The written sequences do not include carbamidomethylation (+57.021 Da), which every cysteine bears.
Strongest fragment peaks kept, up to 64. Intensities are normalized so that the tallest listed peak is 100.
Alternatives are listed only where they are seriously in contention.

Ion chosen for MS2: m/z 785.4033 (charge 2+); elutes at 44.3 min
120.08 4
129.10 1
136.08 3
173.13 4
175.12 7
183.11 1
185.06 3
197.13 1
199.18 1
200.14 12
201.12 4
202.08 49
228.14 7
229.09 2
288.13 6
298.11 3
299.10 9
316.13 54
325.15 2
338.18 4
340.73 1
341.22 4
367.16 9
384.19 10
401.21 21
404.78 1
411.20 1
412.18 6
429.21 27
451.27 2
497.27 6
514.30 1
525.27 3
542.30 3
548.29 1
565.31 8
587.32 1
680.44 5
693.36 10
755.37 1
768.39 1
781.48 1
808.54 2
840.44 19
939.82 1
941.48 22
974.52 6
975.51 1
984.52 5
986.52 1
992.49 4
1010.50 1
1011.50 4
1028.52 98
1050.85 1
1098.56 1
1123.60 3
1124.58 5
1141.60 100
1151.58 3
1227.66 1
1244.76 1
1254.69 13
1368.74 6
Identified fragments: y9 (1141.60), y8 (1028.52), b3 (316.13), b2 (202.08), b4 (429.21), y7 (941.48), a4 (401.21), y6 (840.44), y10 (1254.69), int. NI-CO (200.14), y5 (693.36), b3-NH3 (299.10), y4 (565.31), y1 (175.12), int. NI (228.14), y11 (1368.74), a3 (288.13), b4-NH3 (412.18), y9-NH3 (1124.58), F immonium (120.08), int. IS-CO (173.13), y2 (338.18), int. IS (201.12), int. NII (341.22), y9-H2O (1123.60), b2-NH3 (185.06), b5-NH3 (525.27), b5 (542.30), Y immonium (136.08), b3-H2O (298.11), int. NN (229.09), y3 (451.27), b4-H2O (411.20), y8-H2O (1010.50), int. IS-H2O (183.11), y4-NH3 (548.29), a5 (514.30)
Candidate sequences:
#1 SNNIISTFQNLYR, probability 0.99
Modified residues: none | Matched intensity: 88% | Bond coverage: 11 of 12 | Taxon: Homo sapiens | Observed mass: 1568.792 Da

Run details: Sampled organism(s): Homo sapiens. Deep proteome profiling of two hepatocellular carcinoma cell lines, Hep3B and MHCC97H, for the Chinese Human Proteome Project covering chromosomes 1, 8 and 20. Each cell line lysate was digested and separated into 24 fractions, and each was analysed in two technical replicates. The sample: run type: fraction series; strain: Hep3B; material: cells; health: hepatocellular carcinoma; method: Q Exactive, data-dependent LC-MS/MS; fraction: fraction 18. How were the ions fragmented? By HCD.